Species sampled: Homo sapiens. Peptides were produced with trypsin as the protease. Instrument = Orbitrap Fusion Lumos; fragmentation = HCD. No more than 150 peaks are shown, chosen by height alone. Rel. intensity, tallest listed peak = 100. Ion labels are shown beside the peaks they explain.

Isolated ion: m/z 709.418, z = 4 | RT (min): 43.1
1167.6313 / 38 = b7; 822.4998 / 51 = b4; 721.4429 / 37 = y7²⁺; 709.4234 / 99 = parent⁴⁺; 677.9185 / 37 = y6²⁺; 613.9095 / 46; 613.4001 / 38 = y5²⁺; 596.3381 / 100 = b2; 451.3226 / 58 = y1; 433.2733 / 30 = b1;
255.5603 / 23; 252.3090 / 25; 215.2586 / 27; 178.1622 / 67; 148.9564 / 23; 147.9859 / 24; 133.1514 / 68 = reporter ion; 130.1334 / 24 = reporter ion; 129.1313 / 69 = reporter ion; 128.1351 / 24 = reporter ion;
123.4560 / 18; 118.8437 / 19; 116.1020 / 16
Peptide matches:
#1 (tmtpro)-QYIISEELISEGK(tmtpro)WVK(tmtpro) (0.99)
Intensity explained: 70%
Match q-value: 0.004
Protein match: ADP-sugar pyrophosphatase (NUDT5, Q9UKK9)
Protein positions: 15-30
Taxon: Homo sapiens
Neutral mass: 2833.643 Da
Residues whose order the peaks leave open: S5-E7, G12-V15